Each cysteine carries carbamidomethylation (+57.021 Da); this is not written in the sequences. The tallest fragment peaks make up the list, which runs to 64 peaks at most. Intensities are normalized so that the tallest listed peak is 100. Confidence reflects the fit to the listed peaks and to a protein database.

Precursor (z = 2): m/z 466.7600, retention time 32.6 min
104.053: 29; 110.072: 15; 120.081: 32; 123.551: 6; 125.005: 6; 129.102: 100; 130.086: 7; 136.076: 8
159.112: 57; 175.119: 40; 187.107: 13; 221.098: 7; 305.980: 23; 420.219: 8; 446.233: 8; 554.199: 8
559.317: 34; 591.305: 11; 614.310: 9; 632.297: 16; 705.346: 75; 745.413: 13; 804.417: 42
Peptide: KVNWMVR 99%
Mods: none | Calculated mass: 931.5062 Da | Error: -0.8 ppm | Intensity explained: 35% | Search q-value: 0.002 | From protein: Lysosomal alpha-mannosidase (MAN2B1, O00754) | Taxon: Homo sapiens | Observed mass: 931.505 Da
Matched peaks:
104.053: 29 = Imm-M; 110.072: 15 = unassigned; 120.081: 32 = unassigned; 123.551: 6 = unassigned; 125.005: 6 = unassigned; 129.102: 100 = unassigned; 130.086: 7 = unassigned; 136.076: 8 = unassigned
159.112: 57 = unassigned; 175.119: 40 = y1; 187.107: 13 = unassigned; 221.098: 7 = unassigned; 305.980: 23 = unassigned; 420.219: 8 = unassigned; 446.233: 8 = unassigned; 554.199: 8 = unassigned
559.317: 34 = unassigned; 591.305: 11 = y4; 614.310: 9 = unassigned; 632.297: 16 = unassigned; 705.346: 75 = y5; 745.413: 13 = unassigned; 804.417: 42 = y6

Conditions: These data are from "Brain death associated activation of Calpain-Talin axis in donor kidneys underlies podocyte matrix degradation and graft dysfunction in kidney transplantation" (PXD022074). Sampled organism(s): Homo sapiens. Recorded for this sample: run type: fraction series; material: kidney cortex biopsy, pooled; fraction: gel slice 20. Proteolytic enzyme: trypsin. The mass spectrometer used for acquisition was Q Exactive HF.